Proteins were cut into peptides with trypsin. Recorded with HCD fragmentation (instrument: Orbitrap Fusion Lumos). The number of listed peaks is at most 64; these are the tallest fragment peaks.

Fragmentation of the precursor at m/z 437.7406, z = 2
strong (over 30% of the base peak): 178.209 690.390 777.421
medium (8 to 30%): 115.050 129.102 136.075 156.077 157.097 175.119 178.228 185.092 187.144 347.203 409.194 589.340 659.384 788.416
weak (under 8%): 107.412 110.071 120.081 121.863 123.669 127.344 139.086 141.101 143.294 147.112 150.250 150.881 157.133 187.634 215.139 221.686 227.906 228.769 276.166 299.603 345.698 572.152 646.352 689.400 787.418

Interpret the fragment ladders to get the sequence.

The 2+ precursor at m/z 437.7406 corresponds to a neutral mass of 873.467 Da.

Reading the y ions from the C-terminus, with water plus a proton (19.018) as the start:
y1 175.119: +156.101 = R
y2 276.166: +101.047 = T
y3 347.203: +71.037 = A
y 589.340: +242.137 = possibly E + L/I, or K + N (order not shown)
y 690.390: +101.050 = T
y 777.421: +87.031 = S
From the last y ion to the intact peptide (MH+): 97.05 = P

Sequence with mass gaps: PST(242.137 Da)ATR.

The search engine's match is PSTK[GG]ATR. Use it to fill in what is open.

K[GG] accounts for the 242.137 gap (calc. 242.138).
The peptide's calculated mass is 873.467 Da.

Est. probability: 99%
Assignments: 157.097 = a2; 175.119 = y1; 185.092 = b2; 276.166 = y2; 345.698 = y5²⁺; 347.203 = y3; 589.340 = y4; 690.390 = y5; 777.421 = y6